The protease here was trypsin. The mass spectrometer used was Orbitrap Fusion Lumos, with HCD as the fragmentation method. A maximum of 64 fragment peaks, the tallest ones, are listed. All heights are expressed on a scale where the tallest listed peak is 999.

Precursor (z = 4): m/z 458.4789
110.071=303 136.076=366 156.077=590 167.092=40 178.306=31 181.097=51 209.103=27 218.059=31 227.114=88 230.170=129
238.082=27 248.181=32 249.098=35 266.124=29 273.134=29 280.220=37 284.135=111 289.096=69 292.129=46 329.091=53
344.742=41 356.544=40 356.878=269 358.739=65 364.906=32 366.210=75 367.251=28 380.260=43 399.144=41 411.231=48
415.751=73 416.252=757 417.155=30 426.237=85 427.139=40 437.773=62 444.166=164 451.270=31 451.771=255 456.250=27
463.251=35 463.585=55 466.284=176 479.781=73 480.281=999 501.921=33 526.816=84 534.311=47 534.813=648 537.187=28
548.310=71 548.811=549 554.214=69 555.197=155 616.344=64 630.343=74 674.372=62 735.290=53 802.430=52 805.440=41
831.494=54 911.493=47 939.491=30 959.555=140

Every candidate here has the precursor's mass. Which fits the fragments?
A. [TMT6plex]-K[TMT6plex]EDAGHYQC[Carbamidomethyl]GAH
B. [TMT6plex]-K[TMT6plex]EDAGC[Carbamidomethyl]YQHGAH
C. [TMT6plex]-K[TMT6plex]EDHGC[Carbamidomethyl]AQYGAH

A = [TMT6plex]-K[TMT6plex]EDAGHYQC[Carbamidomethyl]GAH.

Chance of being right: 0.99
Peak annotations: 156.077 is y1, 227.114 is y2, 284.135 is y3, 444.166 is y4, 735.290 is y6, 358.739 is b2^2, 831.494 is b3, 416.252 is b3^2, 451.771 is b4^2, 959.555 is b5, 480.281 is b5^2, 548.811 is b6^2, 366.210 is b6^3, 630.343 is b7^2, 463.251 is b8^3, 209.103 is y2-H2O, 266.124 is y3-H2O, 555.197 is y5-NH3, 218.059 is internal C[Carbamidomethyl]G, 289.096 is internal QC[Carbamidomethyl], 292.129 is internal YQ, 417.155 is internal QC[Carbamidomethyl]GA, 110.071 is immonium H, 136.076 is immonium Y, 230.170 is cleaved tag, 463.585 is b8^3 M+1